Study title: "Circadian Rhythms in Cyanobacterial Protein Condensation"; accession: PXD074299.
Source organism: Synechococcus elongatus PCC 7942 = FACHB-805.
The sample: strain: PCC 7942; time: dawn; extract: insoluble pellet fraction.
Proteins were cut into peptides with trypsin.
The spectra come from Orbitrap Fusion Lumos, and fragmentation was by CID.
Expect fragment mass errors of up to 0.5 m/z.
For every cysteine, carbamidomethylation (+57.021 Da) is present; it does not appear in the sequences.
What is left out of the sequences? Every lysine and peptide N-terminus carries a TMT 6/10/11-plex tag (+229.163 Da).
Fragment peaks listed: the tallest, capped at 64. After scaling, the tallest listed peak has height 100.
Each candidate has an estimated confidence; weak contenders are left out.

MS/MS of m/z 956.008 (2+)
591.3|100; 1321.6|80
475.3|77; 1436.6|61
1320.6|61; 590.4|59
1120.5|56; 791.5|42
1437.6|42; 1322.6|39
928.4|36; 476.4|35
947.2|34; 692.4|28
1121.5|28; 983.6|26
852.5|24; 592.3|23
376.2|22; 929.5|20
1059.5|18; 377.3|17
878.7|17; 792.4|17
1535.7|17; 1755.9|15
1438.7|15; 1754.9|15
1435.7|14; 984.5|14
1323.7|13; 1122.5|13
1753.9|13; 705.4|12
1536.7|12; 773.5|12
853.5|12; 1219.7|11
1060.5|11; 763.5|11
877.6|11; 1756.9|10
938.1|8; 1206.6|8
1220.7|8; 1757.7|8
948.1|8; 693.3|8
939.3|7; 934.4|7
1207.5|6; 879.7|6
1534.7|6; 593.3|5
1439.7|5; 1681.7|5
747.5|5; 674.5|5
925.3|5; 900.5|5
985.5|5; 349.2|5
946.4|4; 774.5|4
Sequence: FVDTVHMFDDVK
How sure: 0.99
Elemental formula: C82[13C]8H137N17[15N]2O24S
Backbone bonds with an ion: 11 of 11
Source protein: D-fructose 1,6-bisphosphatase class 2/sedoheptulose 1,7-bisphosphatase (Synpcc7942_0505, Q31QY2)
Position in protein: 329-340
Organism: Synechococcus elongatus
Measured neutral mass: 1910.001 Da
Explained peaks:
376.2	y1 +K
475.3	y2 +V
590.4	y3 +D
705.4	y4 +D
852.5	y5 +F
983.6	y6 +M
1120.5	y7 +H
1219.7	y8 +V
1320.6	y9 +T
1435.7	y10 +D
1534.7	y11 +V
591.3	b3 +FVD
692.4	b4 +T
791.5	b5 +V
928.4	b6 +H
1059.5	b7 +M
1206.6	b8 +F
1321.6	b9 +D
1436.6	b10 +D
1535.7	b11 +V
674.5	b4-H2O
773.5	b5-H2O
349.2	a1
763.5	a5
900.5	a6
947.2	p-H2O 2+
592.3	b3 isotope
693.3	b4 isotope
774.5	b5-H2O isotope
792.4	b5 isotope
853.5	y5 isotope
929.5	b6 isotope
984.5	y6 isotope
1060.5	b7 isotope
1121.5	y7 isotope
1207.5	b8 isotope
1220.7	y8 isotope
1322.6	b9 isotope
1437.6	b10 isotope
1536.7	b11 isotope